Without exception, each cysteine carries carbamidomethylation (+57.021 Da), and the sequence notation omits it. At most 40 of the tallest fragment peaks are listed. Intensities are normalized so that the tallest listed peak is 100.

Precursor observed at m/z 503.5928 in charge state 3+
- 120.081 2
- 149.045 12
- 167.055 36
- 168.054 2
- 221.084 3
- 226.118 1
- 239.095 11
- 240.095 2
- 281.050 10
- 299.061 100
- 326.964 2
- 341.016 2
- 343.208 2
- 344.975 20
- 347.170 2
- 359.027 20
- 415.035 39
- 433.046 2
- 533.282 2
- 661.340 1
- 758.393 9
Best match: FAQYQIPQW[+3.9949]PAR
Probability correct: 0.40
Other contenders: something else (0.60)
Precursor neutral mass: 1507.757 Da
Labelled peaks: 120.081 [imm F]; 343.208 [y3+]; 347.170 [b3+]; 533.282 [y4+]; 661.340 [y5+]; 758.393 [y6+]

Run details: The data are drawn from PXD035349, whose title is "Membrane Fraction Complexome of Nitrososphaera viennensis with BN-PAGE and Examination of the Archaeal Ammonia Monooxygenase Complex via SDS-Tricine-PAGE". The sample is from Nitrososphaera viennensis EN76. Conditions of this sample: strain: EN76; material: membrane fraction; medium: freshwater medium with ammonium chloride and pyruvate; setting: continuous bioreactor culture; extract: n-dodecyl-beta-D-maltoside solubilised membrane proteins, gel bands. For digestion, trypsin was used. The instrument used was Q Exactive HF. Where isotope peaks gave a fragment's charge, it was converted to its singly charged m/z.